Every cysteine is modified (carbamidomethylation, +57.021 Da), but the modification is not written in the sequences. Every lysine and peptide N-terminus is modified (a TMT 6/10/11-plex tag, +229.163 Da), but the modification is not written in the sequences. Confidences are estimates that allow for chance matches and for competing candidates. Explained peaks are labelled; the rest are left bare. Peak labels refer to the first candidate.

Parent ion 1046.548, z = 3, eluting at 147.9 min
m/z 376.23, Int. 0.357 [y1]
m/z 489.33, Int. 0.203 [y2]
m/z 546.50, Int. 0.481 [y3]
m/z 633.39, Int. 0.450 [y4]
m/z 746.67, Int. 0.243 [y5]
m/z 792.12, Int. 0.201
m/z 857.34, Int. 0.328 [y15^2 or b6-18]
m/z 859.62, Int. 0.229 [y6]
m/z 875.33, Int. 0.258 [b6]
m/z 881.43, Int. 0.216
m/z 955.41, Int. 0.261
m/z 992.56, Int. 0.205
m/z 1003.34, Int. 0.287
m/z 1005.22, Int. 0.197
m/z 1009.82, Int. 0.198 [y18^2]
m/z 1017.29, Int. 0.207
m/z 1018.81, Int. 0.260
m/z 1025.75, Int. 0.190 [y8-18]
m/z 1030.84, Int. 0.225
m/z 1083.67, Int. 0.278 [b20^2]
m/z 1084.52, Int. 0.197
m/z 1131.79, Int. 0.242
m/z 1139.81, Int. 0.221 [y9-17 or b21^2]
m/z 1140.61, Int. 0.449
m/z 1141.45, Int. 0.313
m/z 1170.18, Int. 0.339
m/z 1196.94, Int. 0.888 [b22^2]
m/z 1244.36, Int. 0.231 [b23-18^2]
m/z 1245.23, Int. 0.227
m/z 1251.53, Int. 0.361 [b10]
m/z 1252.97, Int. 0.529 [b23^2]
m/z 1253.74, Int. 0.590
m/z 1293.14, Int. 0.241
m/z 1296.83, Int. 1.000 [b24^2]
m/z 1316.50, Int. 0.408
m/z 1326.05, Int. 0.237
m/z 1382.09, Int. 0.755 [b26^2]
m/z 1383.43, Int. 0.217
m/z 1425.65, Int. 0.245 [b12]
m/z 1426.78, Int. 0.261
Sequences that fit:
- GTQLMN[+0.9840]GTSMSSPNACGGIALILSGLK (likely, 80%)
- GTQ[+0.9840]LMNGTSMSSPNACGGIALILSGLK (unlikely, 5%)
These differ only in where the modification sits.
Protein: Tripeptidyl-peptidase 2 (TPP2, P29144)
Organism: Homo sapiens

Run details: This one is from Homo sapiens. Protease for the digest: trypsin. The measurements used Orbitrap Fusion Lumos as the mass spectrometer and CID for fragmentation. Fragment m/z values are accurate only to about 0.5.